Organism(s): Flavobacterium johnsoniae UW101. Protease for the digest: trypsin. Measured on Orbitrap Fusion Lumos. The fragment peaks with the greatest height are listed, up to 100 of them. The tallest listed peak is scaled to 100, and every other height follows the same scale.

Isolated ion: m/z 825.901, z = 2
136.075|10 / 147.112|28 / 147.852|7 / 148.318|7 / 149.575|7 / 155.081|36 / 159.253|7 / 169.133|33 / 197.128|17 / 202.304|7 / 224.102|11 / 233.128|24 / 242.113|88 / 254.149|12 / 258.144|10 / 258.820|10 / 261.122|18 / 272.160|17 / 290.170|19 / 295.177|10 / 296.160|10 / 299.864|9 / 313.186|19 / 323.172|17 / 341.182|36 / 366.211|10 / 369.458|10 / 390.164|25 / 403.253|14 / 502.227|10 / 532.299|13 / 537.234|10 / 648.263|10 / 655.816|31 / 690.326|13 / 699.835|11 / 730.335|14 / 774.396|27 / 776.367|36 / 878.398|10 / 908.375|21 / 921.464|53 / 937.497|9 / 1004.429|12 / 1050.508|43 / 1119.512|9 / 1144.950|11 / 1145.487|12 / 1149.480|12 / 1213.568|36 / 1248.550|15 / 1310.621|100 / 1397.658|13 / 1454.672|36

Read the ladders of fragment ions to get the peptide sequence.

For the precursor at m/z 825.901 in charge state 2+, the neutral mass is 1649.787 Da.

y series, C-terminal residue first, counted from water plus a proton (19.018):
y1 147.112: +128.094 = K
y2 290.170: +143.058 = E(+14.02)
y3 403.253: +113.083 = L/I
y4 532.299: +129.046 = E
y6 774.396: +242.097 = tentatively N + Q, order unknown
y7 921.464: +147.068 = F
y8 1050.508: +129.044 = E
y9 1213.568: +163.060 = Y
y10 1310.621: +97.053 = P
y11 1397.658: +87.037 = S
y12 1454.672: +57.014 = G
Gap from the last y ion to MH+: 196.12 = tentatively P + V, order unknown

Take a proton (1.007) as the start and read the b series from the N-terminus:
b2 197.128: +196.121 = tentatively P + V, order unknown
b3 254.149: +57.021 = G
b4 341.182: +87.033 = S
b 730.335: +389.153 = residues left unassigned
b 1119.512: +389.177 = residues left unassigned
b 1248.550: +129.038 = E
MH+ - H2O - last b ion: 384.23 = residues left unassigned

Result: {196.121}GSPYEF{242.097}ELE(+14.02)K, incomplete where a mass is shown. L = Leu or Ile.

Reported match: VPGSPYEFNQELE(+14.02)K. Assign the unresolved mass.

VP weighs 196.121, for the gap of 196.121.
NQ weighs 242.102, for the gap of 242.097.
Its calculated mass is 1649.794 Da, and the precursor gives 1649.787.

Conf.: very likely
Assigned peaks: 136.075 Y immonium | 147.112 y1 | 155.081 int(PG) | 169.133 a2 | 197.128 b2 | 224.102 int(PGS-H2O) | 233.128 int(PY-CO) | 242.113 int(PGS) | 254.149 b3 | 261.122 int(PY) | 272.160 y2-H2O | 290.170 y2 | 313.186 a4 | 323.172 b4-H2O | 341.182 b4 | 390.164 int(PYE) | 403.253 y3 | 502.227 int(PGSPY) | 532.299 y4 | 537.234 int(PYEF) | 655.816 y10++ | 690.326 y11-H2O++ | 730.335 b7 | 774.396 y6 | 776.367 y13++ | 921.464 y7 | 1050.508 y8 | 1119.512 b10 | 1213.568 y9 | 1248.550 b11 | 1310.621 y10 | 1397.658 y11 | 1454.672 y12